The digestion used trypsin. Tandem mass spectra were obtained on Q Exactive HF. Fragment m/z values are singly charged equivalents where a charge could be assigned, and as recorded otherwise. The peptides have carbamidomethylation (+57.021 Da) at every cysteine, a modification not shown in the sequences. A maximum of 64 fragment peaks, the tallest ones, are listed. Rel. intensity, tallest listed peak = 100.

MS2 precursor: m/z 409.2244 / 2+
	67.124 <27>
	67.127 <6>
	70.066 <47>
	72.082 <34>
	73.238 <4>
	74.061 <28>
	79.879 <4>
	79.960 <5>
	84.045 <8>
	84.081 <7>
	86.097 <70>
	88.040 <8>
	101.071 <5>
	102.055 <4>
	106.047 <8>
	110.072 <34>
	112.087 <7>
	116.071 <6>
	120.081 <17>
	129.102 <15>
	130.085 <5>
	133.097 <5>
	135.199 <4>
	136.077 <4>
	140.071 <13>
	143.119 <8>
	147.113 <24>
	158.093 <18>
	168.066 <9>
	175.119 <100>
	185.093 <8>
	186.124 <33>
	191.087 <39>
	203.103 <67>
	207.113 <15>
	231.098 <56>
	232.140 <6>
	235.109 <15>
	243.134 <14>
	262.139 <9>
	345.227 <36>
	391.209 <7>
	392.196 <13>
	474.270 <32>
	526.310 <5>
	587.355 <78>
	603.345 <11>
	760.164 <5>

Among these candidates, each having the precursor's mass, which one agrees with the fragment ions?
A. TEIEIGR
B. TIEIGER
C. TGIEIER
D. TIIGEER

TEIEIGR, candidate A.

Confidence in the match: 0.95
Peak identities: 175.119 [y1] | 232.140 [y2] | 345.227 [y3] | 474.270 [y4] | 587.355 [y5] | 231.098 [b2] | 158.093 [y1-17] | 74.061 [a1] | 203.103 [a2] | 243.134 [int. EI] | 84.045 [Imm-E-18] | 86.097 [Imm-L/I] | 102.055 [Imm-E] | 112.087 [Imm-R-17]